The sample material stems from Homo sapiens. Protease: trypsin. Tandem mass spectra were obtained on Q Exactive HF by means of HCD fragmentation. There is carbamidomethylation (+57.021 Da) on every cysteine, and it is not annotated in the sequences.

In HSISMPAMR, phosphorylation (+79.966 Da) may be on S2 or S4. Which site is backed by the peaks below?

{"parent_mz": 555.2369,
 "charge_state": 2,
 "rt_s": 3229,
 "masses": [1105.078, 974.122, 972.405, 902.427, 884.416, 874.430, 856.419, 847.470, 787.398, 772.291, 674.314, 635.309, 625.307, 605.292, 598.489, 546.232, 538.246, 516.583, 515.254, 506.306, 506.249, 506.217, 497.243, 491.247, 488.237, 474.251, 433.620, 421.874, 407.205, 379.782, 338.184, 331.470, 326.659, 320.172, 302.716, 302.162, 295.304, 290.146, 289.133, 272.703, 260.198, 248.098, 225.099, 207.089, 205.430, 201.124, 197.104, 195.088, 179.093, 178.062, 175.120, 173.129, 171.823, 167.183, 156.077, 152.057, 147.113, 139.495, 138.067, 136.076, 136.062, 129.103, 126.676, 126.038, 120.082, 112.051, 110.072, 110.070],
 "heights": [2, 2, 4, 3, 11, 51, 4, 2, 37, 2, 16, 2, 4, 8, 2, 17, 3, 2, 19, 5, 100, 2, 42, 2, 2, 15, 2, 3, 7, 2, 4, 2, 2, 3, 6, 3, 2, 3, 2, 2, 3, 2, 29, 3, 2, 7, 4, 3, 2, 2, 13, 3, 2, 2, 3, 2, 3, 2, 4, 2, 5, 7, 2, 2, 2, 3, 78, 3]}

The observation of b2 at 225.099, b3 at 338.184 and y6 at 772.291 is consistent with S4 and inconsistent with S2. Result: site S4, HSIS[Phospho]MPAMR.

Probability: 99%
Labelled peaks: 110.07 [H immonium], 173.13 [int(SI-CO)], 175.12 [y1], 197.10 [a2], 201.12 [int(SI)], 207.09 [b2-H2O], 225.10 [b2], 289.13 [y2-NH3], 320.17 [b3-H2O], 338.18 [b3], 407.21 [b4-H3PO4], 474.25 [y4], 506.25 [prec-H3PO4++], 538.25 [b5-H3PO4], 546.23 [prec-H2O++], 605.29 [y5], 674.31 [y6-H3PO4], 772.29 [y6], 787.40 [y7-H3PO4], 874.43 [y8-H3PO4], 972.41 [y8]